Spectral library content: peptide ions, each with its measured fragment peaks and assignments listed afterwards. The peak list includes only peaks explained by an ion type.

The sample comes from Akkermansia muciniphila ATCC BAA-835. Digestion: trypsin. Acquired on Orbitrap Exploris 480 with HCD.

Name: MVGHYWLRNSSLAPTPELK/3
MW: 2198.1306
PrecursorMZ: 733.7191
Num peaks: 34
104.053 39 imm. M
110.071 37 imm. H
129.102 68 y1-H2O
130.087 21 y1-NH3
147.113 51 y1
195.088 31 internal GH
199.108 21 internal PT
203.121 100 a2
227.103 43 internal PE
231.117 23 b2
260.197 75 y2
340.188 21 internal PEL
397.202 39 a4
425.199 58 b4
486.293 79 y4
638.007 35 y16(3+)
657.016 48 y17(3+)
657.345 64 y17(3+) iso1
666.311 30 b11(2+)
684.392 82 y6
713.409 20 y13(2+)
722.862 21 b12(2+)
723.363 22 b12(2+) iso1
755.432 33 y7
758.382 86 b13(2+)
806.449 57 y14(2+)
857.432 30 b15(2+)
857.931 36 b15(2+) iso1
887.979 91 y15(2+)
956.507 20 y16(2+)
970.475 24 b17(2+)
985.018 97 y17(2+)
1034.553 20 y18(2+)
1515.750 28 b13
Assignment confidence: near certain, 99%